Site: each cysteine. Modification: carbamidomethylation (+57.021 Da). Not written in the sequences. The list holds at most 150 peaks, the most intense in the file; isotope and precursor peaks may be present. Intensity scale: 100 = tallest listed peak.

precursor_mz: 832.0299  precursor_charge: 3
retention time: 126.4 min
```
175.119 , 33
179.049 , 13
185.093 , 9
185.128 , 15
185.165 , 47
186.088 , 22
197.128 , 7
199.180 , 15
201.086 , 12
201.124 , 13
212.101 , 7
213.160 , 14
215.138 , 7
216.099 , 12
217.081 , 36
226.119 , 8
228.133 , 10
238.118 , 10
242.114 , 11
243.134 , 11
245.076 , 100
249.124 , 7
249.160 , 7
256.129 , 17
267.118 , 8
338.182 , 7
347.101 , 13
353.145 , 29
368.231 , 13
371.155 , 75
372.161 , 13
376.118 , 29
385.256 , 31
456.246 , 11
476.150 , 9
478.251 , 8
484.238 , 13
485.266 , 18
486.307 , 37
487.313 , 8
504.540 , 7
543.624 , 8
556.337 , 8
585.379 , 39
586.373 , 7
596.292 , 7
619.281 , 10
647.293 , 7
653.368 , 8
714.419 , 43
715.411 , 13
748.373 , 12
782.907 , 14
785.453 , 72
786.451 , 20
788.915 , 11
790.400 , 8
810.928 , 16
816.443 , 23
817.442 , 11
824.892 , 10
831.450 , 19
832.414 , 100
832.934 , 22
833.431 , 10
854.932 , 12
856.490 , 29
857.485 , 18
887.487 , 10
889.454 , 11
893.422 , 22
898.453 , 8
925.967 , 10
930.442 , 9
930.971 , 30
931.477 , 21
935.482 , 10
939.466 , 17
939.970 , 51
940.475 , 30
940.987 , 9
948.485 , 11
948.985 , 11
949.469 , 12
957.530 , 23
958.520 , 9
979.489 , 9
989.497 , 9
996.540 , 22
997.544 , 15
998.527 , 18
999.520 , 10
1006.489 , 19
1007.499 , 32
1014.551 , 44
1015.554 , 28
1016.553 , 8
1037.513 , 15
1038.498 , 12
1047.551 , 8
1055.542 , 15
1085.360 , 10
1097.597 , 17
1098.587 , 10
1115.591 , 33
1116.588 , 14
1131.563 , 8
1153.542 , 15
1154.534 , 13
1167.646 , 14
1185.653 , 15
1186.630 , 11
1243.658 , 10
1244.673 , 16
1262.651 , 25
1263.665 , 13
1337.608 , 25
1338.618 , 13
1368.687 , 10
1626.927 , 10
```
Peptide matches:
- DEMYCADEAFFTGTAAEVTPIR - very likely
Mods: only the fixed ones
Molecular formula: C108H160N26O38S2
Monoisotopic mass: 2493.0828 Da
Mass error: -6.0 ppm
Intensity explained: 37%
Bonds covered: 15 of 21
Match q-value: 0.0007
Protein: Branched-chain-amino-acid aminotransferase (ilvE, Q1LR47)
Residues: 244-265
Marked peaks:
mz,ion
245.076,b2
785.453,y7
1014.551,y10
714.419,y6
585.379,y5
486.307,y4
217.081,a2
175.119,y1
1115.591,y11
385.256,y3
376.118,b3
856.490,y8
1015.554,y10 M+1
1262.651,y12
957.530,y9
996.540,y10-H2O
786.451,y7 M+1
857.485,y8 M+1
1097.597,y11-H2O
1244.673,y12-H2O
997.544,y10-H2O M+1
1116.588,y11 M+1
347.101,internal CAD
1263.665,y12 M+1
368.231,y3-NH3
889.454,y17-H2O 2+
1085.360,b9
487.313,y4 M+1
1016.553,y10 M+2
898.453,y17 2+

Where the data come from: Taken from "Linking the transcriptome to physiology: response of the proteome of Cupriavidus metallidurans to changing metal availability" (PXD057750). The sample comes from Cupriavidus metallidurans CH34. The sample: medium: Tris-buffered mineral salt medium with sodium gluconate. The proteins were cleaved with trypsin. Spectra were acquired by HCD fragmentation; the instrument was Orbitrap Exploris 480.